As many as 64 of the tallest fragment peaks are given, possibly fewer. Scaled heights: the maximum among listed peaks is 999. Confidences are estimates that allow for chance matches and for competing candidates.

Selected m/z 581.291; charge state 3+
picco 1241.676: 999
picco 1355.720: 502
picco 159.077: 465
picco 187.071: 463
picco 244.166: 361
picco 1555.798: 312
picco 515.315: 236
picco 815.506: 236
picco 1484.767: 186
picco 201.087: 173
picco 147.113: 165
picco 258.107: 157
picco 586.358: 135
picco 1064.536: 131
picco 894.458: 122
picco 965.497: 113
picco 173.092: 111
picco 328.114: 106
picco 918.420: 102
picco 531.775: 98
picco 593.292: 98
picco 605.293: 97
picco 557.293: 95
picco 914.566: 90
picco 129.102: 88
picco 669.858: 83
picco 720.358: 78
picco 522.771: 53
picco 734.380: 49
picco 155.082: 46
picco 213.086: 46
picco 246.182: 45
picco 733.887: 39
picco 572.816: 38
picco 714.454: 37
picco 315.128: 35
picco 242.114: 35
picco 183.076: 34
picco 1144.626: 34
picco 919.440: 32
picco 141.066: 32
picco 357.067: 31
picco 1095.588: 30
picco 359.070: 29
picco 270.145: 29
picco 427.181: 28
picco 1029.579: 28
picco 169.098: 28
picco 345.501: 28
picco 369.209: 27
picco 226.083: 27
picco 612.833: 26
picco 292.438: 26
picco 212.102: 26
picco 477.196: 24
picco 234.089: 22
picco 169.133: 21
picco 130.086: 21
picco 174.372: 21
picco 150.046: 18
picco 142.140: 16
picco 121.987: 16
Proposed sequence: DAAENPDDVTKAPTAVK, probability 0.99
Mods: none
Calculated mass: 1740.8530 Da
Explained intensity: 74%
Order not shown by the fragments: D1-A2, P13-A15
Fragment ions:
picco 1241.676: 999 (y12)
picco 1355.720: 502 (y13)
picco 159.077: 465 (a2)
picco 187.071: 463 (b2)
picco 244.166: 361 (?)
picco 1555.798: 312 (y15)
picco 515.315: 236 (y5)
picco 815.506: 236 (y8)
picco 1484.767: 186 (y14)
picco 201.087: 173 (int AE)
picco 147.113: 165 (y1)
picco 258.107: 157 (b3)
picco 586.358: 135 (y6)
picco 1064.536: 131 (?)
picco 894.458: 122 (?)
picco 965.497: 113 (?)
picco 173.092: 111 (int TA)
picco 328.114: 106 (int PDD)
picco 918.420: 102 (?)
picco 531.775: 98 (?)
picco 593.292: 98 (?)
picco 605.293: 97 (?)
picco 557.293: 95 (?)
picco 914.566: 90 (y9)
picco 129.102: 88 (y1-H2O)
picco 669.858: 83 (y13-NH3^2)
picco 720.358: 78 (?)
picco 522.771: 53 (?)
picco 734.380: 49 (y14-NH3^2)
picco 155.082: 46 (int TA-H2O)
picco 213.086: 46 (int PD)
picco 246.182: 45 (y2)
picco 733.887: 39 (y14-H2O^2)
picco 572.816: 38 (y11^2)
picco 714.454: 37 (y7)
picco 315.128: 35 (int AEN)
picco 242.114: 35 (?)
picco 183.076: 34 (int AE-H2O)
picco 1144.626: 34 (y11)
picco 919.440: 32 (?)
picco 141.066: 32 (?)
picco 357.067: 31 (?)
picco 1095.588: 30 (?)
picco 359.070: 29 (?)
picco 270.145: 29 (int APT)
picco 427.181: 28 (int PDDV)
picco 1029.579: 28 (?)
picco 169.098: 28 (int AP)
picco 345.501: 28 (?)
picco 369.209: 27 (?)
picco 226.083: 27 (?)
picco 612.833: 26 (y12-NH3^2)
picco 292.438: 26 (?)
picco 212.102: 26 (int NP)
picco 477.196: 24 (?)
picco 234.089: 22 (?)
picco 169.133: 21 (?)
picco 130.086: 21 (y1-NH3)
picco 174.372: 21 (?)
picco 150.046: 18 (?)
picco 142.140: 16 (?)
picco 121.987: 16 (?)

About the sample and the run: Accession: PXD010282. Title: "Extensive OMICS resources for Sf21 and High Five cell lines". Species in the dataset: Spodoptera frugiperda and Trichoplusia ni. The sample: strain: High Five; material: cells; extract: tryptic peptides, high pH reversed-phase prefractionated; method: MaxQuant Andromeda peak list, HCD FTMS. The proteins were cleaved with trypsin. The software merged each recognised isotope cluster into one peak at charge 1.